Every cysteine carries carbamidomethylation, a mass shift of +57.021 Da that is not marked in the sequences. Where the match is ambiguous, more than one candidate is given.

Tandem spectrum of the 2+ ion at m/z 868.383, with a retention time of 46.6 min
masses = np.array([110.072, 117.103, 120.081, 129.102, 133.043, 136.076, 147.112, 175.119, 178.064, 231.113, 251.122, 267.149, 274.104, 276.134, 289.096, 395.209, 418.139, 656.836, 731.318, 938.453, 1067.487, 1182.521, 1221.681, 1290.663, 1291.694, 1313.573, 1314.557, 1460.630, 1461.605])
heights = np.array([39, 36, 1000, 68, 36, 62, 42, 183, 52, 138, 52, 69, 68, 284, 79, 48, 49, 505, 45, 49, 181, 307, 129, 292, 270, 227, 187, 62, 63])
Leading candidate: GAFFMDEDEEVYKR
Confidence: 0.90
PTMs: none
Theoretical neutral mass: 1734.7559 Da
Share of listed intensity explained: 51%
From protein: Microfibrillar-associated protein 1 (MFAP1, P55081)
Protein positions: 345-358
Stretches of unproven order: G1-F3, D8-K13
Interpreted peaks:
120.081,Imm-F
1182.521,y9
276.134,b3
1313.573,y10
175.119,y1
1067.487,y8
1460.630,y11
136.076,Imm-Y
938.453,y7

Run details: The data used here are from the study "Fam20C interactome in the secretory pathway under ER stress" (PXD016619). Taxonomy: Homo sapiens. The sample: strain: HepG2; material: cells; genotype: FLAG-tagged Fam20C overexpression; extract: anti-FLAG immunoprecipitation, in-gel digest. Peptides were produced with trypsin as the protease. MS instrument: Q Exactive | fragmentation: HCD.